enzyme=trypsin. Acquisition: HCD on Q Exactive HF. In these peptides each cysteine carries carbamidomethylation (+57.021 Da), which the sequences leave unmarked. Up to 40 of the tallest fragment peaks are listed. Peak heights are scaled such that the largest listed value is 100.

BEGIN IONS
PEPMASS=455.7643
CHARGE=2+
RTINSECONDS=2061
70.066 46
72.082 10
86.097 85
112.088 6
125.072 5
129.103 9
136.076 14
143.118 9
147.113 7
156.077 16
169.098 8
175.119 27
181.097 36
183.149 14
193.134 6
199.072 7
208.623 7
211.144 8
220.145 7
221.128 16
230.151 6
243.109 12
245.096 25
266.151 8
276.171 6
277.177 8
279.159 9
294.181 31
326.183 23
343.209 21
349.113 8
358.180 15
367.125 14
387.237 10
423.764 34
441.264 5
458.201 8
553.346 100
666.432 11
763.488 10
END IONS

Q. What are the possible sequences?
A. M[+15.9949]PLPLPAR - almost certain, 99%

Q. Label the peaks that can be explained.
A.
553.346 → y5
86.097 → imm. L/I
70.066 → imm. P
181.097 → b2-CH4SO
423.764 → precursor-CH4SO^2
294.181 → b3-CH4SO
175.119 → y1
245.096 → b2
326.183 → y3-NH3
343.209 → y3
358.180 → b3
183.149 → PL-CO internal
666.432 → y6
763.488 → y7
169.098 → PA internal
211.144 → PL internal
277.177 → y5^2
112.088 → imm. R-NH3

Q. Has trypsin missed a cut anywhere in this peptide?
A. The peptide contains none.